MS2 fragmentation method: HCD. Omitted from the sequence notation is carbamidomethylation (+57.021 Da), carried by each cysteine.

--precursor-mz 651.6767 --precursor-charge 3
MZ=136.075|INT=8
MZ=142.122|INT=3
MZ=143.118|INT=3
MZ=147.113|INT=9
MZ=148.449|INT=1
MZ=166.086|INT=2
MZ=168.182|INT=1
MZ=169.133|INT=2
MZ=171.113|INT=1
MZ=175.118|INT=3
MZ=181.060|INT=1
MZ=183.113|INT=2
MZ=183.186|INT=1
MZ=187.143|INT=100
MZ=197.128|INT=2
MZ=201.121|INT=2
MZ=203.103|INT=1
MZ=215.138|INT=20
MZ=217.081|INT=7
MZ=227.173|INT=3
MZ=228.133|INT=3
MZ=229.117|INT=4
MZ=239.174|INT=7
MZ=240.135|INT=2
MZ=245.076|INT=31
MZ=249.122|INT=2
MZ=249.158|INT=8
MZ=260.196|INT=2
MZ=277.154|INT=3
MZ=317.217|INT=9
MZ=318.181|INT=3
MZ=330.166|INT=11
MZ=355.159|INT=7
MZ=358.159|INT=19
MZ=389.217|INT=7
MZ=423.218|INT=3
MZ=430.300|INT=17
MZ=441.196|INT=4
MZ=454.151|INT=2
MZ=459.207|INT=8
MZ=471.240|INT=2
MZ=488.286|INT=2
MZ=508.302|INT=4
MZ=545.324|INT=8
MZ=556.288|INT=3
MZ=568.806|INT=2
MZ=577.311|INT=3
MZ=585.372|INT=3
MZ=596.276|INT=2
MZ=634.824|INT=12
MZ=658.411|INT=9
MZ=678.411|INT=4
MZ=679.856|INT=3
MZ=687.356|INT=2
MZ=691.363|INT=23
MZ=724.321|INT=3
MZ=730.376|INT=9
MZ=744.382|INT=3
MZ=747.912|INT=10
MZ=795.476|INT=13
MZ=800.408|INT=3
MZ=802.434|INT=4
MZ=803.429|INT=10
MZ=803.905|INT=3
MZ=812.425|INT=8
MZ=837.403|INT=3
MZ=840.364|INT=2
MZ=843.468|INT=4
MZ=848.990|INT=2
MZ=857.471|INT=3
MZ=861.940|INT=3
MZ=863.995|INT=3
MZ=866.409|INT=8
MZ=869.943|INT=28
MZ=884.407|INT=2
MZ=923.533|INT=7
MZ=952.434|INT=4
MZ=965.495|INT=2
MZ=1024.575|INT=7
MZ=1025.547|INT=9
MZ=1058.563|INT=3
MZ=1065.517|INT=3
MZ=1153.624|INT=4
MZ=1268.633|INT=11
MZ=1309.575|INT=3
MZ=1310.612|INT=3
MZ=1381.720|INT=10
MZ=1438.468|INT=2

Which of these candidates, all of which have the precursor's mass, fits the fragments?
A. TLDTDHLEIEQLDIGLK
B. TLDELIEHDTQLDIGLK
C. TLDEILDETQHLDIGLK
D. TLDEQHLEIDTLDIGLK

(C)

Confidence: firm
Peak identities: 143.118 [IG-CO internal]; 147.113 [y1]; 171.113 [IG internal]; 187.143 [a2]; 197.128 [b2-H2O]; 201.121 [LD-CO internal]; 215.138 [b2]; 217.081 [DE-CO internal]; 227.173 [IL internal]; 229.117 [LD internal]; 245.076 [DE internal]; 260.196 [y2]; 317.217 [y3]; 330.166 [b3]; 358.159 [LDE internal]; 430.300 [y4]; 441.196 [b4-H2O]; 459.207 [b4]; 471.240 [LDEI internal]; 545.324 [y5]; 568.806 [y10-NH3 2+]; 577.311 [y10 2+]; 634.824 [y11 2+]; 658.411 [y6]; 691.363 [y12 2+]; 747.912 [y13 2+]; 795.476 [y7]; 800.408 [b7]; 803.429 [y14-H2O 2+]; 803.905 [y14-NH3 2+]; 812.425 [y14 2+]; 869.943 [y15 2+]; 923.533 [y8]; 1024.575 [y9]; 1153.624 [y10]; 1268.633 [y11]; 1381.720 [y12]